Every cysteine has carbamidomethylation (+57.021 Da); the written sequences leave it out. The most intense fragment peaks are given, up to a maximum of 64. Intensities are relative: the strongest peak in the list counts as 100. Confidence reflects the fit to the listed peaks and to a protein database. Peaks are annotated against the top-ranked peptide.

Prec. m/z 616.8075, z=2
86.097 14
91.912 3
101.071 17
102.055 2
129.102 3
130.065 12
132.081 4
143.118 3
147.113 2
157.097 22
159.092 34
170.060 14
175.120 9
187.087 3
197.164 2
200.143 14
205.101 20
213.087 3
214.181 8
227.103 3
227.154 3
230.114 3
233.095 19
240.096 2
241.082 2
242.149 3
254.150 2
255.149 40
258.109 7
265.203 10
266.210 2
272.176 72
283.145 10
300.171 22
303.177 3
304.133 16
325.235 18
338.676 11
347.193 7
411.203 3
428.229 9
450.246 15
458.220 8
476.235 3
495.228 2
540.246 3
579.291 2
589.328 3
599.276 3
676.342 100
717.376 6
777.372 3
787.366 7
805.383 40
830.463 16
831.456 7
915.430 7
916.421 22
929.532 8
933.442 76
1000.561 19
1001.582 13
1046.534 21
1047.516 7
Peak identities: 175.120 = y(1) +R; 303.177 = y(2) +Q; 450.246 = y(3) +F; 579.291 = y(4) +E; 676.342 = y(5) +P; 338.676 = y(5)^2; 805.383 = y(6) +E; 933.442 = y(7) +Q; 1046.534 = y(8) +L; 300.171 = b(2) +WL; 428.229 = b(3) +Q; 787.366 = y(6)-18; 915.430 = y(7)-18; 916.421 = y(7)-17; 458.220 = y(7)-18^2; 411.203 = b(3)-17; 540.246 = b(4)-17; 272.176 = a(2); 227.103 = internal EP; 230.114 = internal QE-28; 240.096 = internal QE-18; 242.149 = internal LQ; 258.109 = internal QE; 86.097 = Imm-L/I; 101.071 = Imm-Q; 102.055 = Imm-E; 159.092 = Imm-W
Putative peptide: WLQEPEFQR [confident, 99%]
PTMs: none; Elemental formula: C57H81N15O16; Calculated mass: 1231.5986 Da; Bonds covered: 8 of 8; Residues the ladder does not order: none

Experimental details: Organism of origin: Homo sapiens. Recorded for this sample: strain: U2OS; extract: His10-SUMO-2 conjugate purification (denaturing). The digestion used trypsin. Tandem mass spectra were obtained by HCD.